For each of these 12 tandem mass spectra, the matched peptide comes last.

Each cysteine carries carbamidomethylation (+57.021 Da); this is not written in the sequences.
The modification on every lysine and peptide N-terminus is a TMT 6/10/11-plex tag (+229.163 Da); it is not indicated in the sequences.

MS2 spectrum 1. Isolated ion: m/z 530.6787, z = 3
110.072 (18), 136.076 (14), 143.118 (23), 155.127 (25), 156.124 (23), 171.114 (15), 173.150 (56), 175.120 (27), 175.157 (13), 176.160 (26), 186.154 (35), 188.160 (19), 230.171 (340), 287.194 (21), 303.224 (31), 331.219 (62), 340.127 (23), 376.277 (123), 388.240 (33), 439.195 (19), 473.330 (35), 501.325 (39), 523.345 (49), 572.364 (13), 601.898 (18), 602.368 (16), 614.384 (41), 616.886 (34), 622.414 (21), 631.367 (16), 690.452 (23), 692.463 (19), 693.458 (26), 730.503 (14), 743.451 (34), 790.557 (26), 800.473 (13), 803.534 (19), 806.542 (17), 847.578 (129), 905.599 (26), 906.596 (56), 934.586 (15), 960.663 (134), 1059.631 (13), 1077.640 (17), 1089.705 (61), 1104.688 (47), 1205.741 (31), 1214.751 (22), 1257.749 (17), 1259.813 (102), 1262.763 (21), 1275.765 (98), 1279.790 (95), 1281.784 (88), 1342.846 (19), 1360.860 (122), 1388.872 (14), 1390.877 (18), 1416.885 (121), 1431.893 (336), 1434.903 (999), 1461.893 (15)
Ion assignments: 376.277: y1 +K; 790.557: y3 +GK; 847.578: y4 +G; 960.663: y5 +I; 1089.705: y6 +E; 601.898: y7²⁺ +L; 1259.813: y8 +G; 331.219: b1 +T; 388.240: b2 +G; 501.325: b3 +L; 743.451: b5 +EI; 800.473: b6 +G; 1214.751: b8 +GK; 303.224: a1; 473.330: a3; 230.171: whole tag
Putative IDs:
  TGLEIGGKK [confident]
Backbone bonds with an ion: 7 of 8

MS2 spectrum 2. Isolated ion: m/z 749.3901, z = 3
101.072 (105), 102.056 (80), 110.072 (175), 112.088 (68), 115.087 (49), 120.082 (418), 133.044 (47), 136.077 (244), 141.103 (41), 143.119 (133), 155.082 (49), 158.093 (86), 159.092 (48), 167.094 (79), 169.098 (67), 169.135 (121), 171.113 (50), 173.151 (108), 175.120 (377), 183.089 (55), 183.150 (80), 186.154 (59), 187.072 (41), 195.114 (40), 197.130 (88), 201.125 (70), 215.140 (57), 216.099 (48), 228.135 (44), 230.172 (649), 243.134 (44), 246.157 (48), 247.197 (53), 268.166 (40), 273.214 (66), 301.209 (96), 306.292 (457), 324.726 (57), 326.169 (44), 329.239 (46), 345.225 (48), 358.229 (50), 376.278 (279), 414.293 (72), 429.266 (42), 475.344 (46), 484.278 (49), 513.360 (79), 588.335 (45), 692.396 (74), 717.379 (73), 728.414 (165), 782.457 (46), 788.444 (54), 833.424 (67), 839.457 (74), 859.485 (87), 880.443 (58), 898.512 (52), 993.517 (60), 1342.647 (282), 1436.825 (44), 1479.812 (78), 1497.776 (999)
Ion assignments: 175.120: y1 +R; 345.225: y3 +GI; 833.424: y7; 358.229: b1 +Q; 429.266: b2 +A; 728.414: b5 +LAD; 898.512: b7 +LG; 158.093: y1-NH3; 101.072: imm Q; 112.088: imm R-NH3; 133.044: imm C(cam); 230.172: whole tag
Putative IDs:
  QALADLGLDDATCSQIGIR [fairly confident]
Backbone bonds with an ion: 7 of 18

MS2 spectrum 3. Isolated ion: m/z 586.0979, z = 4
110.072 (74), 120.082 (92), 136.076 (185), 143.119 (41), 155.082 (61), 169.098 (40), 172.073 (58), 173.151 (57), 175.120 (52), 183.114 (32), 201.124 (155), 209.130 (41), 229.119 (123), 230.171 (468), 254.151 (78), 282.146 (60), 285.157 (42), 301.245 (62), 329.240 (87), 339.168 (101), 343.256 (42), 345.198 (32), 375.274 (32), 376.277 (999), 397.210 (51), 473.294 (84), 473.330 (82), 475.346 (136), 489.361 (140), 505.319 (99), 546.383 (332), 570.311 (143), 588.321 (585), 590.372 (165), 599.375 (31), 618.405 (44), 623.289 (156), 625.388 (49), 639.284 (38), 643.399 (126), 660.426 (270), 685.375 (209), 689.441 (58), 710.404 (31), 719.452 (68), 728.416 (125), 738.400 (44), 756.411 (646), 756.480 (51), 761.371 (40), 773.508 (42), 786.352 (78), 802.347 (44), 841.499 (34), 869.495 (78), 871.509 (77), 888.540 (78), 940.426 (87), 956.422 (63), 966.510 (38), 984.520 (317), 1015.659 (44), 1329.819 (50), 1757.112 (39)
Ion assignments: 376.277: y1 +K; 473.330: y2 +P; 1015.659: b5; 1329.819: b9; 599.375: b7-H2O²⁺; 136.076: imm Y; 230.171: whole tag
Putative IDs:
  SKDLIISGGYNVYPK [fairly confident]
Backbone bonds with an ion: 4 of 14

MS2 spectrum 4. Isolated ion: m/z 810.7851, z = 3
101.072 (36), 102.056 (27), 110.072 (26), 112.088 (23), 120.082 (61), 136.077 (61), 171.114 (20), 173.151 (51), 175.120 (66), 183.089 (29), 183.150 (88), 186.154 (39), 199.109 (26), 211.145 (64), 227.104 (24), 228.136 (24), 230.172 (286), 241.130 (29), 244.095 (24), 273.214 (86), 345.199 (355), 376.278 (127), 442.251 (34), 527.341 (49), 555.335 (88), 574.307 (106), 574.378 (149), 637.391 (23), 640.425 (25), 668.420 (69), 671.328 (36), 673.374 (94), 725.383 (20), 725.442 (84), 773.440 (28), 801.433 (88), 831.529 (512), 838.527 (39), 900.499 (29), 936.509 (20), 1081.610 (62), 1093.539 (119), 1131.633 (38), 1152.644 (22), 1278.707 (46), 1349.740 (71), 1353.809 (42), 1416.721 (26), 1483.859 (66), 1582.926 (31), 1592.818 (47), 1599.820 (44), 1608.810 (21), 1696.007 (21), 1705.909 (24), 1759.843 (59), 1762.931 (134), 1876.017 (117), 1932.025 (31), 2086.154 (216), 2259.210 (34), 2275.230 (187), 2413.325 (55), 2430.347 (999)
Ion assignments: 376.278: y1 +K; 574.378: y3 +PT; 831.529: y5 +TR; 1131.633: y8 +NAD; 1278.707: y9 +F; 1349.740: y10 +A; 1592.818: y12 +NE; 1705.909: y13 +L; 1762.931: y14 +G; 1876.017: y15 +L; 2086.154: y17 +PI; 345.199: b1 +D; 442.251: b2 +P; 555.335: b3 +I; 668.420: b4 +L; 725.442: b5 +G; 838.527: b6 +L; 1081.610: b8 +NE; 1152.644: b9 +A; 1599.820: b13; 527.341: a3; 640.425: a4; 2430.347: precursor; 171.114: int(LG); 183.150: int(PI-CO); 199.109: int(PT); 211.145: int(PI); 228.136: int(LN); 244.095: int(NE); 102.056: imm E; 112.088: imm R-NH3; 120.082: imm F; 230.172: whole tag
Putative IDs:
  DPILGLNEAFNADTRPTK [confident]
Backbone bonds with an ion: 12 of 17

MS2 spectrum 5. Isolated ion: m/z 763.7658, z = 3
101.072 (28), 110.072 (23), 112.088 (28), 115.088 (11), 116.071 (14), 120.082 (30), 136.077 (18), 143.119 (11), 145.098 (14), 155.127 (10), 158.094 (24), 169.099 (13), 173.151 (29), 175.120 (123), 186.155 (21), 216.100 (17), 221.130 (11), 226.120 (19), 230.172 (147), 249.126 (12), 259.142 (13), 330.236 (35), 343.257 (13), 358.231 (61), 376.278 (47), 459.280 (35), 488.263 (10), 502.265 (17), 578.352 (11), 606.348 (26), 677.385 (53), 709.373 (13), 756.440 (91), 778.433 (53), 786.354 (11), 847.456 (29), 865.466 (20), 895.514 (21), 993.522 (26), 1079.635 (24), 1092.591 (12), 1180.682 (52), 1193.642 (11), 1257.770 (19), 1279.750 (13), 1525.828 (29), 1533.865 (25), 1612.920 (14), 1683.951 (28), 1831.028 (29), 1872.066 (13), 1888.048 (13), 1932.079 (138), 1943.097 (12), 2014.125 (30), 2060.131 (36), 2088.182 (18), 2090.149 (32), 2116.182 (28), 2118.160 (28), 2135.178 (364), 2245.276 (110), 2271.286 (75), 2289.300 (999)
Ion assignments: 175.120: y1 +R; 756.440: y7; 1612.920: y15; 1683.951: y16 +A; 1831.028: y17 +F; 1932.079: y18 +T; 358.231: b1 +Q; 459.280: b2 +T; 606.348: b3 +F; 677.385: b4 +A; 778.433: b5 +T; 865.466: b6 +S; 993.522: b7 +Q; 1092.591: b8 +V; 1193.642: b9 +T; 1533.865: b12 +LAR; 1872.066: b15 +PQL; 1943.097: b16 +A; 2014.125: b17 +A; 158.094: y1-NH3; 259.142: y2-NH3; 895.514: y8-NH3; 1079.635: y10-NH3; 1180.682: y11-NH3; 1279.750: y12-NH3; 847.456: b6-H2O; 330.236: a1; 578.352: a3; 2289.300: precursor; 101.072: imm Q; 112.088: imm R-NH3; 120.082: imm F; 230.172: whole tag
Putative IDs:
  QTFATSQVTLARPQLAATR [confident]
Backbone bonds with an ion: 14 of 18

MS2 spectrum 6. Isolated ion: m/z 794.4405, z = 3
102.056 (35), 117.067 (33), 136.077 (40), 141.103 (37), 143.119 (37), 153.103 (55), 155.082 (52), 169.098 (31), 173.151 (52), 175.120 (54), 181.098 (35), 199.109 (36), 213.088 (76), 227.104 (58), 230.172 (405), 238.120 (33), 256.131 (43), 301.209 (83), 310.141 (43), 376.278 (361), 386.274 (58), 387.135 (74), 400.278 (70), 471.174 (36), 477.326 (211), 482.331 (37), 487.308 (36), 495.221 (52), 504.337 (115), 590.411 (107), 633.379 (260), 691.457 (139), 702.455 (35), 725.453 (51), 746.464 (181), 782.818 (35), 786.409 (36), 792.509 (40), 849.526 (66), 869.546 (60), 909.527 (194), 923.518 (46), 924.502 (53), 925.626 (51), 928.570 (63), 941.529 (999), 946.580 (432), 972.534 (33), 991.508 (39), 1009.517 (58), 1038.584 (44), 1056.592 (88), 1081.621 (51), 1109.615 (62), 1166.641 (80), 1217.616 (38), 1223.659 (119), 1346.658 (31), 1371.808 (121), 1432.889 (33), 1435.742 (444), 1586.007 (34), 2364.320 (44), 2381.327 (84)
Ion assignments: 376.278: y1 +K; 477.326: y2 +T; 590.411: y3 +L; 691.457: y4 +T; 792.509: y5 +T; 849.526: y6 +G; 946.580: y7 +P; 386.274: b1 +R; 725.453: b4 +IPE; 941.529: b6 +TD; 1038.584: b7 +P; 1109.615: b8 +A; 1166.641: b9 +G; 1223.659: b10 +G; 1435.742: b12 +PD; 928.570: y7-H2O; 482.331: b2-NH3; 923.518: b6-H2O; 924.502: b6-NH3; 786.409: b14-H2O²⁺; 1081.621: a8; 2381.327: precursor; 141.103: int(PA-CO); 155.082: int(GP); 169.098: int(PA); 199.109: int(PE-CO); 213.088: int(DP); 227.104: int(PE); 238.120: int(PGT-H2O); 256.131: int(PGT); 310.141: int(PDP); 495.221: int(PAGGPD); 102.056: imm E; 230.172: whole tag
Putative IDs:
  RIPETDPAGGPDPGTTLTK [confident]
Backbone bonds with an ion: 14 of 18

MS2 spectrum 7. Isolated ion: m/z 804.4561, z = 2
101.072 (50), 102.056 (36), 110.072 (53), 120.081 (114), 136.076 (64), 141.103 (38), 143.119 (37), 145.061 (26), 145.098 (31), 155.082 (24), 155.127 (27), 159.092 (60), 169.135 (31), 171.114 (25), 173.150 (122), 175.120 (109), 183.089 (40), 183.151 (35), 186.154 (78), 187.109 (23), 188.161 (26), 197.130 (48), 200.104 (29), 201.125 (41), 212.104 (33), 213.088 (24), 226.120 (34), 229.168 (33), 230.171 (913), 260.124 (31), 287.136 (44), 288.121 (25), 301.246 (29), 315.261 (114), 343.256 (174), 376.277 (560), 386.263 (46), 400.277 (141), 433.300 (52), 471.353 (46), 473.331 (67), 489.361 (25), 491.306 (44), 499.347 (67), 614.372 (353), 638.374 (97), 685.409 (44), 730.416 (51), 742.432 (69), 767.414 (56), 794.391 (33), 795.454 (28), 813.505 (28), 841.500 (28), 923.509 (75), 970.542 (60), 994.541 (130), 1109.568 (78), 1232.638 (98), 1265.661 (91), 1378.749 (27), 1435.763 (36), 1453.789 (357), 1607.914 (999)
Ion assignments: 376.277: y1 +K; 491.306: y2 +D; 638.374: y3 +F; 767.414: y4 +E; 923.509: y6 +GV; 994.541: y7 +A; 1109.568: y8 +D; 1265.661: y10 +GV; 343.256: b1 +I; 400.277: b2 +G; 499.347: b3 +V; 614.372: b4 +D; 685.409: b5 +A; 742.432: b6 +G; 841.500: b7 +V; 970.542: b8 +E; 1232.638: b10 +FD; 315.261: a1; 471.353: a3; 813.505: a7; 795.454: precursor-H2O²⁺; 1607.914: precursor; 102.056: imm E; 120.081: imm F; 230.171: whole tag
Putative IDs:
  IGVDAGVEFDK [confident]
Backbone bonds with an ion: 10 of 10

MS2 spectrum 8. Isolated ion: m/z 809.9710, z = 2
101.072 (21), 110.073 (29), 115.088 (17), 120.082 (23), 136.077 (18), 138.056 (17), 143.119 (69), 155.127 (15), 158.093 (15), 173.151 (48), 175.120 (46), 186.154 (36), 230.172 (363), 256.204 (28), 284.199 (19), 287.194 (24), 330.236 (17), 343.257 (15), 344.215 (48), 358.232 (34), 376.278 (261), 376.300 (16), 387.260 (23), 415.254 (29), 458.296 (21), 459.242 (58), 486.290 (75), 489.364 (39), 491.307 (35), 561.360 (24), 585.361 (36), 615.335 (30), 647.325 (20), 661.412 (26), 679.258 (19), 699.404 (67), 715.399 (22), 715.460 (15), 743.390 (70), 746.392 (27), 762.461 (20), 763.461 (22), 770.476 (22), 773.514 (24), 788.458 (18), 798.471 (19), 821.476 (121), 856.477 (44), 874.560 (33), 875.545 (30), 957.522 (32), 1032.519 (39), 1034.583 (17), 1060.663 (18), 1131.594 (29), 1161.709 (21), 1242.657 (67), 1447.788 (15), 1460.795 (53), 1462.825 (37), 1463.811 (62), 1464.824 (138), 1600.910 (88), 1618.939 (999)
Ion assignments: 376.278: y1 +K; 561.360: y4 +GGA; 821.476: y6 +PY; 1034.583: y8 +NV; 344.215: b1 +N; 415.254: b2 +A; 486.290: b3 +A; 585.361: b4 +V; 699.404: b5 +N; 798.471: b6 +V; 387.260: a2; 458.296: a3; 770.476: a6; 1618.939: precursor; 136.077: imm Y; 230.172: whole tag
Putative IDs:
  NAAVNVPYGGAK [fairly confident]
Backbone bonds with an ion: 8 of 11
Another precursor seems to contribute: GAQEQLTGIDK, 2+, precursor 809.46. Ions: 358.232: b2; 491.307: y2; 615.335: b4; 661.412: y4; 743.390: b5; 762.461: y5; 856.477: b6; 875.545: y6; 957.522: b7; 1242.657: b10

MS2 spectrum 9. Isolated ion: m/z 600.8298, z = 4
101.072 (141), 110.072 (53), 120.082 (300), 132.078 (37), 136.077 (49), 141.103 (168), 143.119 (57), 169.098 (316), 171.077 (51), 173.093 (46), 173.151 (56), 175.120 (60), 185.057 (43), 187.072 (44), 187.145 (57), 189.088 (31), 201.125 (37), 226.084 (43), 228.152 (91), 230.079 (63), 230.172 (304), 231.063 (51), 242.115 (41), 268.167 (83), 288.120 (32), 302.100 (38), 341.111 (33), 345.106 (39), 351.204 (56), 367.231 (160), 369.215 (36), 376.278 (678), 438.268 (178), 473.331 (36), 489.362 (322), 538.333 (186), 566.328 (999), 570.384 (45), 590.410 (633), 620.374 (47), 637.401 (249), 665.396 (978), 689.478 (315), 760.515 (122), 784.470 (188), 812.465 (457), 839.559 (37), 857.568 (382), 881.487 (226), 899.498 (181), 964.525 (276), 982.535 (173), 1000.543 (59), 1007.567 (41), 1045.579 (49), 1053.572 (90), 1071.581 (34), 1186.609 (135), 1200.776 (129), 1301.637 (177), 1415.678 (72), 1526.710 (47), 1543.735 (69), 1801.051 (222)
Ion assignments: 376.278: y1 +K; 489.362: y2 +I; 590.410: y3 +T; 689.478: y4 +V; 760.515: y5 +A; 857.568: y6 +P; 367.231: b1 +H; 438.268: b2 +A; 566.328: b3 +Q; 665.396: b4 +V; 812.465: b5 +F; 899.498: b6 +S; 1000.543: b7 +T; 1071.581: b8 +A; 1186.609: b9 +D; 1301.637: b10 +D; 1415.678: b11 +N; 1543.735: b12 +Q; 839.559: y6-H2O; 881.487: b6-H2O; 982.535: b7-H2O; 1053.572: b8-H2O; 1526.710: b12-NH3; 538.333: a3; 637.401: a4; 784.470: a5; 141.103: int(PA-CO); 169.098: int(PA); 171.077: int(ST-H2O); 173.093: int(TA); 187.072: int(AD); 189.088: int(ST); 201.125: int(VT); 230.079: int(DN); 231.063: int(DD); 268.167: int(PAV); 288.120: int(TAD); 302.100: int(ADD); 345.106: int(DDN); 369.215: int(PAVT); 101.072: imm Q; 110.072: imm H; 120.082: imm F; 230.172: whole tag
Putative IDs:
  HAQVFSTADDNQPAVTIK [confident]
Backbone bonds with an ion: 17 of 17

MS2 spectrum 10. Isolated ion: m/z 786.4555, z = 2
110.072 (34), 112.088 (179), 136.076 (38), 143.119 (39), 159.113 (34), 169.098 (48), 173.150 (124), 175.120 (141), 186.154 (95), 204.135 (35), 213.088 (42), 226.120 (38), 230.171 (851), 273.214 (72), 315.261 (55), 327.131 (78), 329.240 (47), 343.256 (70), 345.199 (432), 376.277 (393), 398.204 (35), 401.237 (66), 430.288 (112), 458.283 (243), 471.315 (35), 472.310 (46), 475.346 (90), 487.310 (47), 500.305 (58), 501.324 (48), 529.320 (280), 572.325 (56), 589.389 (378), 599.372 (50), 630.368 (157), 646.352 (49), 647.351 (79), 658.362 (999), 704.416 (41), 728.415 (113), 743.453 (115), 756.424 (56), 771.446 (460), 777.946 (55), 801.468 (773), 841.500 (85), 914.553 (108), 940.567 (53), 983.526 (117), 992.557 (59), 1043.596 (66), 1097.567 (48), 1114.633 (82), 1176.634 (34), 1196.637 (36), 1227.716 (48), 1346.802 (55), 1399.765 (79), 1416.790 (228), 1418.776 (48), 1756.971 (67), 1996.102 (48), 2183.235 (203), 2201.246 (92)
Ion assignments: 376.277: y1 +K; 475.346: y2 +V; 589.389: y3 +N; 704.416: y4 +D; 801.468: y5 +P; 401.237: y5²⁺; 914.553: y6 +I; 1043.596: y7 +E; 1114.633: y8 +A; 1227.716: y9 +L; 345.199: b1 +D; 458.283: b2 +L; 529.320: b3 +A; 658.362: b4 +E; 771.446: b5 +I; 983.526: b7 +PD; 1097.567: b8 +N; 1196.637: b9 +V; 430.288: a2; 501.324: a3; 630.368: a4; 743.453: a5; 777.946: precursor-NH3²⁺; 213.088: int(PD); 327.131: int(PDN); 230.171: whole tag
Putative IDs:
  DLAEIPDNVK [confident]
Backbone bonds with an ion: 9 of 9

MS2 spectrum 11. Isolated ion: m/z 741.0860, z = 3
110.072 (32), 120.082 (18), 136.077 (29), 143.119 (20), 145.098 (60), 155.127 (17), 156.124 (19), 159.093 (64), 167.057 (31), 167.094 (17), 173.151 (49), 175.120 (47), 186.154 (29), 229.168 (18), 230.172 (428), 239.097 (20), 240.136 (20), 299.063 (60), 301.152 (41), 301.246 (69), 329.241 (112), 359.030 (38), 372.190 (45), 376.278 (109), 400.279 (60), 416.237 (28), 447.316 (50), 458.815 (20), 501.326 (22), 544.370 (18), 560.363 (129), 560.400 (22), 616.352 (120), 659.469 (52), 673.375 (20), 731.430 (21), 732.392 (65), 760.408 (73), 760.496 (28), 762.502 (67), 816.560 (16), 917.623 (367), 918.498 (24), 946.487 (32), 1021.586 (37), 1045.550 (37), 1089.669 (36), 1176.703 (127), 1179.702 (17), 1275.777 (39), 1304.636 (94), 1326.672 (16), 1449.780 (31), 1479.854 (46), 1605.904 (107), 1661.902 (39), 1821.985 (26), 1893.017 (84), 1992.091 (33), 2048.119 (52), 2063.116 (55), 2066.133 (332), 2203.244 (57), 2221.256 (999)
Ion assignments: 376.278: y1 +K; 560.363: y3 +PS; 917.623: y4 +K; 1089.669: y6 +GD; 1176.703: y7 +S; 1275.777: y8 +V; 731.430: y9²⁺ +W; 1605.904: y11 +GS; 1821.985: y13 +TD; 1893.017: y14 +A; 329.241: b1 +V; 400.279: b2 +A; 501.326: b3 +T; 616.352: b4 +D; 673.375: b5 +G; 760.408: b6 +S; 946.487: b7 +W; 1045.550: b8 +V; 1304.636: b11 +SGD; 1661.902: b12 +K; 301.246: a1; 918.498: a7; 2221.256: precursor; 159.093: imm W; 230.172: whole tag
Putative IDs:
  VATDGSWVSGDKPSK [confident]
Backbone bonds with an ion: 12 of 14

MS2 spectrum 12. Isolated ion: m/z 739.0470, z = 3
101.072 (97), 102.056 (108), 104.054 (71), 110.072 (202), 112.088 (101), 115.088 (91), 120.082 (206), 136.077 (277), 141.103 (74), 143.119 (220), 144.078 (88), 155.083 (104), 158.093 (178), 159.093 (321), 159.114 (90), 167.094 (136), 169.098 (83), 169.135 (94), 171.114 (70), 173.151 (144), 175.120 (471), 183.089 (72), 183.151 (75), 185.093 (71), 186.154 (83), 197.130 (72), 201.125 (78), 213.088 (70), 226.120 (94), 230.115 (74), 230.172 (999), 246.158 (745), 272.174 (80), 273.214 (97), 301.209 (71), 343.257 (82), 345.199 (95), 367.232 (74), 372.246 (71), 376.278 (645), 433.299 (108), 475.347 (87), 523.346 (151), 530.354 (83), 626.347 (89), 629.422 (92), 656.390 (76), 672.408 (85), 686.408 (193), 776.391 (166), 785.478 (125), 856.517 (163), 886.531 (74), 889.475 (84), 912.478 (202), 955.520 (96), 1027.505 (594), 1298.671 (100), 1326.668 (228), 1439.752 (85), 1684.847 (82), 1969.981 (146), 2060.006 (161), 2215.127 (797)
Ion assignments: 175.120: y1 +R; 246.158: y2 +A; 776.391: y8; 889.475: y9 +I; 345.199: b1 +D; 912.478: b7; 1027.505: b8 +D; 1326.668: b10 +IW; 1439.752: b11 +I; 1684.847: b14 +SGT; 1969.981: b17 +LGD; 158.093: y1-NH3; 626.347: b4-NH3; 1298.671: a10; 2215.127: precursor; 112.088: imm R-NH3; 159.093: imm W; 230.172: whole tag
Putative IDs:
  DAARPGDDIWISGTLGDAR [fairly confident]
Backbone bonds with an ion: 8 of 18

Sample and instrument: The sample derives from Cupriavidus necator H16. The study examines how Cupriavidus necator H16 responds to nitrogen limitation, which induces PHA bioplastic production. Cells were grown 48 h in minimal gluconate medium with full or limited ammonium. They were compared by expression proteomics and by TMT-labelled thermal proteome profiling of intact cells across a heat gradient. Protein digestion was performed with trypsin. Source instrument: Q Exactive. Multiply charged fragments may be listed at their singly charged m/z, since the data were charge-deconvoluted.